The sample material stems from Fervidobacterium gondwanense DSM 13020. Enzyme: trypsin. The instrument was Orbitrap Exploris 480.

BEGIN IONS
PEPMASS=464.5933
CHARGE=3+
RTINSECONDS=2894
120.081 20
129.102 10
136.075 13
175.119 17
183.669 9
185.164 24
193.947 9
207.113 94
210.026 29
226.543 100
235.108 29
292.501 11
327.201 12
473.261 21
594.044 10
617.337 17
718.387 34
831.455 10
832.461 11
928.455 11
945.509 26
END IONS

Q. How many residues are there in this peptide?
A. 12 residues in total.

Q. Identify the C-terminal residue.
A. R, arginine.

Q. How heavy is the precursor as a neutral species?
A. First m/z − 1.00728, then × 3: 1390.758 Da.

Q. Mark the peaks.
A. y1 (175.119) | y5 (617.337) | y6 (718.387) | y7 (831.455) | y8 (945.509) | y8++ (473.261) | b2 (235.108) | a2 (207.113) | internal VIN (327.201) | immonium F (120.081) | y7 isotope (832.461)

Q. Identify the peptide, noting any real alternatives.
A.
- SFVINLTEQGKR	0.99

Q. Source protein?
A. Malonyl CoA-acyl carrier protein transacylase (SAMN02745226_00609, A0A1M7S711), residues 171 to 182.

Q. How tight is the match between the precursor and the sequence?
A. Against the calculated m/z of 464.5929, the error is +0.9 ppm.